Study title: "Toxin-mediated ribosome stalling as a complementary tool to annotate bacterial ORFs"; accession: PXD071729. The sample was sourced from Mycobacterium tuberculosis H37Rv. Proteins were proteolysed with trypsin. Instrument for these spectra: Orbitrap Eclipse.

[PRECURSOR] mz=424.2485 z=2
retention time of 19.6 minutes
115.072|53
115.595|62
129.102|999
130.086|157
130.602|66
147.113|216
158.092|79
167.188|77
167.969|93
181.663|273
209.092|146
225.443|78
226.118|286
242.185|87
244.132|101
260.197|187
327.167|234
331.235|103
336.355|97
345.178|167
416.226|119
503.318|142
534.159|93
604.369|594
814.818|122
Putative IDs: {"DKTATALK": "99%"}
Modifications: none | Elemental formula: C36H66N10O13 | Monoisotopic mass: 846.4811 Da | Intensity explained: 71% | Cleavages seen: 5 of 7 | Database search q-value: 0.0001 | Taxon: Mycobacterium tuberculosis | Neutral mass: 846.482 Da | Residues whose order the peaks leave open: D1-K2, A4-T5
Peaks accounted for:
mz,ion
147.113,y1
260.197,y2
331.235,y3
503.318,y5
604.369,y6
244.132,b2
345.178,b3
129.102,y1-H2O
130.086,y1-NH3
242.185,y2-H2O
226.118,b2-H2O
327.167,b3-H2O